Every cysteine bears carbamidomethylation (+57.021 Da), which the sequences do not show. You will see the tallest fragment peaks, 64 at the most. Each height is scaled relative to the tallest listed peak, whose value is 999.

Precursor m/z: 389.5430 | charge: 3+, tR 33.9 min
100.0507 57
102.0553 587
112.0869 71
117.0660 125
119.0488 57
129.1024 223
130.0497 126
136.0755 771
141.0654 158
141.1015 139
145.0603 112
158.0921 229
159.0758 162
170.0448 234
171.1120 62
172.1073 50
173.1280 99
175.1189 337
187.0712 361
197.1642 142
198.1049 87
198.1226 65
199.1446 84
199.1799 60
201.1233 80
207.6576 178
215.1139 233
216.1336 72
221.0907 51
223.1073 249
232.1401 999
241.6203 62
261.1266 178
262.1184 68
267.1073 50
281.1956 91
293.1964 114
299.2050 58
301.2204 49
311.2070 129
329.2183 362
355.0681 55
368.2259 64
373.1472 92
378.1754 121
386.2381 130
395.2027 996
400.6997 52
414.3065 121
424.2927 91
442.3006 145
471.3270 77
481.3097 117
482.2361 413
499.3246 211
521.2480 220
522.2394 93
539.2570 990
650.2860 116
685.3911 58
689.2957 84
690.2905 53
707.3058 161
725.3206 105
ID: KSLIGEGSYGR, probability 0.99
Molecular formula: C50H83N15O17
Monoisotopic mass: 1165.6091 Da
Precursor error: -1.7 ppm
Bond coverage: 9 of 10
Precursor neutral mass: 1165.607 Da
Residues whose order the peaks leave open: K1-S2
Peak annotations:
| m/z | ion |
|---|---|
| 232.1401 | y2 |
| 395.2027 | y3 |
| 539.2570 | y5 |
| 136.0755 | Y immonium |
| 102.0553 | E immonium |
| 482.2361 | y4 |
| 329.2183 | b3 |
| 187.0712 | int GE |
| 175.1189 | y1 |
| 215.1139 | y2-NH3 |
| 158.0921 | y1-NH3 |
| 521.2480 | y5-H2O |
| 499.3246 | b5 |
| 261.1266 | y5-H2O++ |
| 159.0758 | int GE-CO |
| 707.3058 | y7-H2O |
| 442.3006 | b4 |
| 311.2070 | b3-H2O |
| 117.0660 | int GS-CO |
| 414.3065 | a4 |
| 378.1754 | y3-NH3 |
| 481.3097 | b5-H2O |
| 650.2860 | y6-H2O |
| 145.0603 | int GS |
| 725.3206 | y7 |
| 173.1280 | int SL-CO |
| 424.2927 | b4-H2O |
| 198.1049 | y3++ |
| 201.1233 | int SL |
| 471.3270 | a5 |
| 216.1336 | b2 |
| 112.0869 | R-NH3 immonium |
| 198.1226 | b2-H2O |
| 171.1120 | int IG |
| 241.6203 | y4++ |
| 685.3911 | b7 |
| 221.0907 | int YG |
| 301.2204 | a3 |

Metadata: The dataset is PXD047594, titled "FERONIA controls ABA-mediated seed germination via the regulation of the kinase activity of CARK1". The sample is from Arabidopsis thaliana. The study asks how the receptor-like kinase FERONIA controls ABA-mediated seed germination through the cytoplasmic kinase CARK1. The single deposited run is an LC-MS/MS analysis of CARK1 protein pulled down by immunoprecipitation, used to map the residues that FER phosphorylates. IP pull-down proteins on beads denatured in GdmCl, filter-aided trypsin digestion (10 kDa), C18 stage-tip desalting; nanoLC C18 90 min gradient on Q Exactive HF-X, positive DDA top-20 HCD. Recorded for this sample: material: immunoprecipitated protein; extract: immunoprecipitation, tryptic digest. Proteins were subjected to digestion with trypsin. Peptide fragmentation: HCD.